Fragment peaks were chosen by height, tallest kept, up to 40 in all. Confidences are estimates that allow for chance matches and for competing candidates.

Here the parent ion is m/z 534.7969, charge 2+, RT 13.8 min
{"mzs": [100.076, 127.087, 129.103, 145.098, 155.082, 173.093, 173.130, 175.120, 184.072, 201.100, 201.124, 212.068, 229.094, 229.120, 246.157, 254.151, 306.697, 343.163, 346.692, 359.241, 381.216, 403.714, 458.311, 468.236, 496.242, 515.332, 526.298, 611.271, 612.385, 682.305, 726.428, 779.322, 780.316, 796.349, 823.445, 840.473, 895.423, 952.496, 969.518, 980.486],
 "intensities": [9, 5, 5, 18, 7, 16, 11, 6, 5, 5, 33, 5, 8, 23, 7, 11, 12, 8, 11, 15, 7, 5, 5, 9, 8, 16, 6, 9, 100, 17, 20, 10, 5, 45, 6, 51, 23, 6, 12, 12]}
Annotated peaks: {"y1": 175.120, "y2": 246.157, "y3": 359.241, "y4": 458.311, "y5": 515.332, "y6": 612.385, "y6^2+": 306.697, "y7": 726.428, "y8": 840.473, "y9": 969.518, "b2": 229.120, "b3": 343.163, "y9-NH3": 952.496, "a2": 201.124, "internal-PG-CO": 127.087, "internal-PG": 155.082, "internal-NN-CO": 201.100, "internal-NN": 229.094, "internal-PGV": 254.151}
Candidates, best first: {"VENNPGVLAR": "99%"}
Calculated monoisotopic mass: 1067.5724 Da | Precursor mass error: +6.4 ppm | Bond coverage: 9 of 9 | Precursor neutral mass: 1067.579 Da | Specificity: one end was not made by the enzyme | Order not fixed by the main ion series: none

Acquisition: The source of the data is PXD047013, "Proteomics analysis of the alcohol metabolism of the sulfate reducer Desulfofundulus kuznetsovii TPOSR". This sample is of Desulfofundulus sp. TPOSR origin. Experimental condition: strain: TPOSR (DSM 110707); genome: GCF_011393055.1; material: cells; treatment: methanol (20 mM) as electron donor; time: mid-exponential phase. Proteolysis: trypsin. These are HCD spectra acquired on Orbitrap Exploris 480.